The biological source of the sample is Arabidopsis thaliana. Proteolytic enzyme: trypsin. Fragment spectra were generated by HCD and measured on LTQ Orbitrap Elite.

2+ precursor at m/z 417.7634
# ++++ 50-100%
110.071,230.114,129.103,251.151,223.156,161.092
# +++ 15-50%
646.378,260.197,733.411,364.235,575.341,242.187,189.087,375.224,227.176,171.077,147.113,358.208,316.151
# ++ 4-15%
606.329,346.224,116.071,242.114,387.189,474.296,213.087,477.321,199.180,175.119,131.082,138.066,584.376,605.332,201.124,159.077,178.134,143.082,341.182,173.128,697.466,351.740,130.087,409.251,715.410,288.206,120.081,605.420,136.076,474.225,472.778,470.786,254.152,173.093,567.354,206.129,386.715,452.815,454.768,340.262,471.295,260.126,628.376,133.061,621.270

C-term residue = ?
Asparagine (N)

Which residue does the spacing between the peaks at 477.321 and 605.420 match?
Difference 128.099, in line with lysine (K) (residue mass 128.095).

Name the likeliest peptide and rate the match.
{"HLILKPN": 0.99}

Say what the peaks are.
{"immonium H": 110.071, "y(1)": 133.061, "int LI-CO": 199.180, "y(2)-NH3": 213.087, "a(2)": 223.156, "int LI": 227.176, "y(2)": 230.114, "int LK": 242.187, "b(2)": 251.151, "int LIL": 340.262, "y(3)-NH3": 341.182, "b(3)-H2O": 346.224, "b(6)^2": 351.740, "y(3)": 358.208, "b(3)": 364.235, "precursor-NH3^2": 409.251, "y(4)": 471.295, "b(4)": 477.321, "y(5)-NH3": 567.354, "y(5)": 584.376, "b(5)": 605.420, "y(6)": 697.466}